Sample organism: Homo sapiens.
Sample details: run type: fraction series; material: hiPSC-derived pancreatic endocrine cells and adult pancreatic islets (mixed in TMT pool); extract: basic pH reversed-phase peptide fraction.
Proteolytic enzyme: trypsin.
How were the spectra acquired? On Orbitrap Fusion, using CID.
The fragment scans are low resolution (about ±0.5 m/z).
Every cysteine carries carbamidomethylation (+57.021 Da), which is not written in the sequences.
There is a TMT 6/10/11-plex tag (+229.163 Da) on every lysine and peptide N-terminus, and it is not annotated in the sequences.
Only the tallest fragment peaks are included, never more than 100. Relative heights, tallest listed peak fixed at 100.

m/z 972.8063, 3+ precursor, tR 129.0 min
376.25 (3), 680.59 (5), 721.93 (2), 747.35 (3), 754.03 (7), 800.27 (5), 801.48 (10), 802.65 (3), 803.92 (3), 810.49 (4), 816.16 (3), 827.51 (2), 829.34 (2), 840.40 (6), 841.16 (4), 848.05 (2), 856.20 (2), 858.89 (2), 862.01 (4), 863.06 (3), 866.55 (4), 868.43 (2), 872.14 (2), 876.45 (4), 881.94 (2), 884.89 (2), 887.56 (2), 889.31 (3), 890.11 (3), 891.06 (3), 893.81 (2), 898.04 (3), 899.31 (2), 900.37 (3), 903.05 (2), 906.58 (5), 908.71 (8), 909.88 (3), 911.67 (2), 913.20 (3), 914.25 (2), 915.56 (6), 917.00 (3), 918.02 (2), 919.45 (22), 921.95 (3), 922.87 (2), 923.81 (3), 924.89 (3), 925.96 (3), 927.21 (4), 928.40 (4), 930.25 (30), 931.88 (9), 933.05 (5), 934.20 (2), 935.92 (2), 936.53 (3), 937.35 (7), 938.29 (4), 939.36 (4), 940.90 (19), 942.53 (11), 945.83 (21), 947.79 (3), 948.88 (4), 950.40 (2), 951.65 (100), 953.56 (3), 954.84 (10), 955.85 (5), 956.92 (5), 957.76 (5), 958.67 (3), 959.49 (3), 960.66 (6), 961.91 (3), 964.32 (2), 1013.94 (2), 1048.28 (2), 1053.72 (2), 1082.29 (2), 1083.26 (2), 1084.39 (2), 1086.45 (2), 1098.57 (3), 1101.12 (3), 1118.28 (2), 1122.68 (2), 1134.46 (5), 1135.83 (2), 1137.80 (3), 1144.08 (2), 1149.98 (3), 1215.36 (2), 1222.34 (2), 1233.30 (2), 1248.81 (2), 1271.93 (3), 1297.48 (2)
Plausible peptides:
1. AVEIFTTCAHM[Oxidation]ICNM[Oxidation]EELEK 0.90
Mods: oxidation on M11 and oxidation on M15; Elemental formula: C118[13C]8H204N28[15N]2O40S4; Calculated mass: 2915.3943 Da; Matched intensity: 6%; Cleavages seen: 3 of 19; Measured neutral mass: 2915.397 Da
Fragment ions:
* 376.25 = y1
* 747.35 = y4
* 801.48 = b12-H2O++
* 876.45 = y5
* 954.84 = y13-H2O++ or y13-NH3++